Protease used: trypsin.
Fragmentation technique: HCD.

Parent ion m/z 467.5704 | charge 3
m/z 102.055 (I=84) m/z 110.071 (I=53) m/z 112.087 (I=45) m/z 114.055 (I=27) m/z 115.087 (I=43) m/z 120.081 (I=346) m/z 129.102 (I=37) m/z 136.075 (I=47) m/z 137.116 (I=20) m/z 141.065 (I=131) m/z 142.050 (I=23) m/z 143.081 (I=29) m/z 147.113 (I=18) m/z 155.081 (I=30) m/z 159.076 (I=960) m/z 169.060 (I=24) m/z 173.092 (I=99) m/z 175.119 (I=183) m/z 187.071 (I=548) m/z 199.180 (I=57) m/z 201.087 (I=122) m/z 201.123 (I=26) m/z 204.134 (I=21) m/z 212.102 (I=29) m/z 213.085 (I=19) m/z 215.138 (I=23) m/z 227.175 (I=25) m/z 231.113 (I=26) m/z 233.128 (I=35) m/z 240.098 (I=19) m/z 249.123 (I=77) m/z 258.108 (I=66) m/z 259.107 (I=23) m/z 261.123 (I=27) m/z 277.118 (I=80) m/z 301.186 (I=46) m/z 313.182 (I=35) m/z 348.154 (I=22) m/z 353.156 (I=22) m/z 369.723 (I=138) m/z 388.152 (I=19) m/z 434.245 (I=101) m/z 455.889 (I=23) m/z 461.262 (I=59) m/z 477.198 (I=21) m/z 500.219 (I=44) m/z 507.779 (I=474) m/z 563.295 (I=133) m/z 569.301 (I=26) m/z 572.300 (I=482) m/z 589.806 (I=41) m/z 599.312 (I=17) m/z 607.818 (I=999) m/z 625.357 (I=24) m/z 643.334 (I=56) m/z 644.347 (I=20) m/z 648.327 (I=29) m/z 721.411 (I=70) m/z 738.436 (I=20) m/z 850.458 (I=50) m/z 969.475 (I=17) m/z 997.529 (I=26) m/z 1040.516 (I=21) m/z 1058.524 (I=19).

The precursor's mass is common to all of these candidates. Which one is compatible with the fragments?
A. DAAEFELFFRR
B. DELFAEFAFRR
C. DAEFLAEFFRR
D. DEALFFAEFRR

A fits best. How many b and y ions match? 12 for A, 2 for B, 6 for C and 2 for D.

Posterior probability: 99%
Assignments:
175.119	y1 +R
625.357	y4 +FFR
313.182	y4^2
738.436	y5 +L
369.723	y5^2
434.245	y6^2 +E
507.779	y7^2 +F
572.300	y8^2 +E
607.818	y9^2 +A
643.334	y10^2 +A
187.071	b2 +DA
258.108	b3 +A
461.262	y3-17
721.411	y5-17
850.458	y6-17
997.529	y7-17
563.295	y8-18^2
169.060	b2-18
240.098	b3-18
159.076	a2
115.087	int AA-28
143.081	int AA
173.092	int AE-28
201.087	int AE
249.123	int EF-28
259.107	int EF-18
277.118	int EF
348.154	int AEF
477.198	int AEFE
102.055	imm E
112.087	imm R-17
120.081	imm F